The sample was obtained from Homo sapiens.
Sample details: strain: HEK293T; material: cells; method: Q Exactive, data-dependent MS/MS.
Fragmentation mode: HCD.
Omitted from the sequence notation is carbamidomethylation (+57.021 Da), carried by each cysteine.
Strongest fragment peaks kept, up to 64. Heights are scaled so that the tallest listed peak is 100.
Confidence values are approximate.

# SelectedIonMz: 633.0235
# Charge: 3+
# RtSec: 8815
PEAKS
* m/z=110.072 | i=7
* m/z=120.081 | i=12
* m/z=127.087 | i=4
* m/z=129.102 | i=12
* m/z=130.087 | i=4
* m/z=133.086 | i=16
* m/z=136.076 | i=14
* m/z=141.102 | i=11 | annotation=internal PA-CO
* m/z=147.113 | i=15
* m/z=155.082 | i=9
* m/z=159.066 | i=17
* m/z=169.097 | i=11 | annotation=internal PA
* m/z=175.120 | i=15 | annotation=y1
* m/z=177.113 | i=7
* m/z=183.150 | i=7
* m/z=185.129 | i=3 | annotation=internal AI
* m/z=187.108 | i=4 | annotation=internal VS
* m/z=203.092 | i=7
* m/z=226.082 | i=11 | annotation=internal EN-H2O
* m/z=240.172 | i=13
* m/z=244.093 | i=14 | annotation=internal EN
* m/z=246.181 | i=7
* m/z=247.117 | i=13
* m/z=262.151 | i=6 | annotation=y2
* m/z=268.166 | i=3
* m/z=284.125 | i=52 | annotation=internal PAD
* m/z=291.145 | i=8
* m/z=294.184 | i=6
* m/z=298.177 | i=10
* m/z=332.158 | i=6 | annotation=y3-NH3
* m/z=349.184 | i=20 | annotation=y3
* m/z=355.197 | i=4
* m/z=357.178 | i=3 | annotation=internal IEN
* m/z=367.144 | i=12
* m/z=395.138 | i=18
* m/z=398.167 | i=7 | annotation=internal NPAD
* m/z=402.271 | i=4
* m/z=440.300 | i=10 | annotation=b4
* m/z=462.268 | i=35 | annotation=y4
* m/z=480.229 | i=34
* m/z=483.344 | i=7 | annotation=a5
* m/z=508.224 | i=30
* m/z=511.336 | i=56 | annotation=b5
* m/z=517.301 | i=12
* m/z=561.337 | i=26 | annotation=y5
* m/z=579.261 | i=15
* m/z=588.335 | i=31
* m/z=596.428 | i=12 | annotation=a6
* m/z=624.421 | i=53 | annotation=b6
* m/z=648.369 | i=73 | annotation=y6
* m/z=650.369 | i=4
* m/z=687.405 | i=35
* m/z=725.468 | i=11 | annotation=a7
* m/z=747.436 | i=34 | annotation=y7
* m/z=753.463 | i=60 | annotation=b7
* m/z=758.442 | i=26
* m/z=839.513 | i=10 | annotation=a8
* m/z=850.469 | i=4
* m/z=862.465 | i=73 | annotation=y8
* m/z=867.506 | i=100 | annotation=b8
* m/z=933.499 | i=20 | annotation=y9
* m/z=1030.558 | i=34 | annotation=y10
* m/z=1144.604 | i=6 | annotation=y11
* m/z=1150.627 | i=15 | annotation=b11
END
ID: RAIVAIENPADVSVISSR
P(correct): 99%
Modifications: none; Intensity explained: 66%; Bonds covered: 14 of 17